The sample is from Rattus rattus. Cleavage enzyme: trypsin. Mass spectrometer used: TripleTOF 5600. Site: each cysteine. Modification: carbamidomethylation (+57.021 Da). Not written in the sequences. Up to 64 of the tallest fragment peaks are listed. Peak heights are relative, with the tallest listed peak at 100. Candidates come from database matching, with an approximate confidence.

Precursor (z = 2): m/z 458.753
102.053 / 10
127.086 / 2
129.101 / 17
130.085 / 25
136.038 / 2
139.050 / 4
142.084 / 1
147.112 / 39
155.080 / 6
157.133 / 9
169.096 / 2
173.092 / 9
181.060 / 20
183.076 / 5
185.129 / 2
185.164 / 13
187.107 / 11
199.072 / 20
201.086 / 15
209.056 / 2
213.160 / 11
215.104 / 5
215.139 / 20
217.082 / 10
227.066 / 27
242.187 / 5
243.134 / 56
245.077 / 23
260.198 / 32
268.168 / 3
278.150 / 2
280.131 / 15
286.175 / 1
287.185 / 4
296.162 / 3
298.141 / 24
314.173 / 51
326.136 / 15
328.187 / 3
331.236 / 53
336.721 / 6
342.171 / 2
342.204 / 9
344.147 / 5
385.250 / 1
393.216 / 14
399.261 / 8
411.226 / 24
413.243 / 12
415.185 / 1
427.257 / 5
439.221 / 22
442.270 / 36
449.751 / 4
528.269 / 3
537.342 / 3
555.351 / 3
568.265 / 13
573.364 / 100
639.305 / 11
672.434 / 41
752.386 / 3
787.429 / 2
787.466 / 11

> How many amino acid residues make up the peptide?
8 residues in total.

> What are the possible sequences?
EDVIEAIK
Confidence in the match: very high, 99%

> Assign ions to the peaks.
| m/z | ion |
|---|---|
| 102.05 | a1 |
| 129.10 | y1-H2O |
| 130.09 | y1-NH3 |
| 147.11 | y1 |
| 157.13 | internal AI-CO |
| 173.09 | internal EA-CO |
| 183.08 | internal EA-H2O |
| 185.13 | internal AI |
| 185.16 | internal VI-CO |
| 187.11 | internal DV-CO |
| 201.09 | internal EA |
| 213.16 | internal VI |
| 215.10 | internal DV |
| 215.14 | internal IE-CO |
| 217.08 | a2 |
| 227.07 | b2-H2O |
| 242.19 | y2-H2O |
| 243.13 | internal IE |
| 245.08 | b2 |
| 260.20 | y2 |
| 287.19 | y5^2 |
| 296.16 | internal IEA-H2O |
| 314.17 | internal IEA |
| 326.14 | b3-H2O |
| 328.19 | internal DVI |
| 331.24 | y3 |
| 336.72 | y6^2 |
| 342.20 | internal VIE |
| 344.15 | b3 |
| 413.24 | internal VIEA |
| 427.26 | internal IEAI |
| 439.22 | b4-H2O |
| 442.27 | y4-H2O |
| 449.75 | p-H2O^2 |
| 555.35 | y5-H2O |
| 568.27 | b5-H2O |
| 573.36 | y5 |
| 639.31 | b6-H2O |
| 672.43 | y6 |
| 752.39 | b7-H2O |
| 787.47 | y7 |